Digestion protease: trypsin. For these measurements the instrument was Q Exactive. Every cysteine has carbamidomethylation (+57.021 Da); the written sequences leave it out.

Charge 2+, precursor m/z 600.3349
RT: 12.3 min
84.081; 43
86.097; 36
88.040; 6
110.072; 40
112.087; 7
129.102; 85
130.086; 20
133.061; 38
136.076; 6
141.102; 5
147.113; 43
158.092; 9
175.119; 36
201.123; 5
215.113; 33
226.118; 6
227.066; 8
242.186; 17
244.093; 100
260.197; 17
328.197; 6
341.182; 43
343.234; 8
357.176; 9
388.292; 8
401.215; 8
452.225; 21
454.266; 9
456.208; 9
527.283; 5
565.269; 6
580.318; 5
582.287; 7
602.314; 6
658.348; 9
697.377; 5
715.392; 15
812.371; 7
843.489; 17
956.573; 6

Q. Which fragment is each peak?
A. 84.08 = imm K-NH3 | 86.10 = imm L/I | 88.04 = a1+ | 129.10 = y1-H2O+ | 130.09 = y1-NH3+ | 147.11 = y1+ | 227.07 = b2-NH3+ | 242.19 = y2-H2O+ | 244.09 = b2+ | 260.20 = y2+ | 341.18 = internal KDP | 357.18 = b3+ | 388.29 = y3+ | 454.27 = internal LKDP | 456.21 = internal KDPD | 527.28 = b9++ | 582.29 = b5-H2O+ | 697.38 = y6-H2O+ | 715.39 = y6+ | 812.37 = b7+ | 843.49 = y7+ | 956.57 = y8+

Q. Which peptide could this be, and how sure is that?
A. DQLKDPDKIK (very high, 99%)

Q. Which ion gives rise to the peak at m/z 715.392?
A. m/z 715.392 is labelled y6+, which refers to the last 6 residues (DPDKIK), charge 1+.

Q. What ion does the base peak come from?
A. The annotation at m/z 244.093 is b2+, which stands for the first 2 residues (DQ), charge 1+.

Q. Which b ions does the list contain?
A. b2, b3, b7 and b9.

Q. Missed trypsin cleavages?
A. 2 skipped, after K4 and K8.